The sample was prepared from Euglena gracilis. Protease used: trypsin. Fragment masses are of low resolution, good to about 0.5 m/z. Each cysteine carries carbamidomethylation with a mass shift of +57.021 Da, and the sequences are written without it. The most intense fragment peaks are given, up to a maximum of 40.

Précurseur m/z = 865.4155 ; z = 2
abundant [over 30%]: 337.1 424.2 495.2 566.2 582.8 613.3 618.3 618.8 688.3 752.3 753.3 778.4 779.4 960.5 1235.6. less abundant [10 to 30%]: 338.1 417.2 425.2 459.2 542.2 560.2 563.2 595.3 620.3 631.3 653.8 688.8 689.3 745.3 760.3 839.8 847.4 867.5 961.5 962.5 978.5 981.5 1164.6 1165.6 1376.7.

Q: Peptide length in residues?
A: It has 18 residues.

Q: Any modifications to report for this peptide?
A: No, nothing to report.

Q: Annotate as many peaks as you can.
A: y3 = 337.1, y4 = 424.2, y5 = 495.2, y6 = 566.2, y7 = 752.3, b6 = 459.2, b7 = 560.2, b8 = 631.3, b9 = 778.4, b11 = 978.5, b12 = 1164.6, b13 = 1235.6, b7-H2O = 542.2, b8-H2O = 613.3, b9-H2O = 760.3, b11-H2O = 960.5, b10-H2O or y8-H2O = 847.4, y4 iso1 = 425.2, y7 iso1 = 753.3, b9 iso1 = 779.4, b11-H2O iso1 = 961.5, b12 iso1 = 1165.6

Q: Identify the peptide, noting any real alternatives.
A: TGAGATTAFSIWAASFGN (99%)